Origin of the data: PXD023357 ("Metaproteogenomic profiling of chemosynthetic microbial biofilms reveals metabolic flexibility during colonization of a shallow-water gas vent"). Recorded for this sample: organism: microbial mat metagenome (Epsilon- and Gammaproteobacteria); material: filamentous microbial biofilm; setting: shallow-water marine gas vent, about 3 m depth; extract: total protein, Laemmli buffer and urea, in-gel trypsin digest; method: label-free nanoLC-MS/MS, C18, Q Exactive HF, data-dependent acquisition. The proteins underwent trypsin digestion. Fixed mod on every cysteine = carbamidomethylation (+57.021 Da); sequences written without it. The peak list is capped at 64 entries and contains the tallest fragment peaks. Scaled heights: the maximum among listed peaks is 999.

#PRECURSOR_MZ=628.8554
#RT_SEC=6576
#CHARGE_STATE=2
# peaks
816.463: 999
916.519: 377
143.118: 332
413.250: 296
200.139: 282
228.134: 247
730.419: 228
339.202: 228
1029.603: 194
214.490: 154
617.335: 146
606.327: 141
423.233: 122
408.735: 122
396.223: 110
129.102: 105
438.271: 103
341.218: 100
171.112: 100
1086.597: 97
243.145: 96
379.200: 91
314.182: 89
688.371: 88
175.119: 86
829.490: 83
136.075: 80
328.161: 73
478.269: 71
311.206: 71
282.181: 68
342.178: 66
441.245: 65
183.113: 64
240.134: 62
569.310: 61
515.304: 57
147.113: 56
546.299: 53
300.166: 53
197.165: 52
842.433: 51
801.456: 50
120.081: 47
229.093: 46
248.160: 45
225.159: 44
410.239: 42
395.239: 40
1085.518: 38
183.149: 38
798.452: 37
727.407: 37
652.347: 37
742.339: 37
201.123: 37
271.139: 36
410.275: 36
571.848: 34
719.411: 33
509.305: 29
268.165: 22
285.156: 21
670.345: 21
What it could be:
1. GLGGGVPIGAVMTK (secure)
Modified residues: none; Precursor mass error: +0.3 ppm; Share of listed intensity explained: 58%; Bonds covered: 11 of 13; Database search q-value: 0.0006; Neutral mass: 1255.696 Da
Annotated peaks:
129.102: y1-H2O
143.118: a2
147.113: y1
171.112: b2
200.139: a3
228.134: b3
248.160: y2
268.165: internal PIG
271.139: internal GGGV
285.156: b4
314.182: a5
339.202: internal PIGA
341.218: internal IGAV
342.178: b5
379.200: y3
408.735: y8++
413.250: a6
423.233: b6-H2O
438.271: internal PIGAV
441.245: b6
478.269: y4
569.310: internal PIGAVM
606.327: y6
719.411: y7
798.452: y8-H2O
816.463: y8
1086.597: y12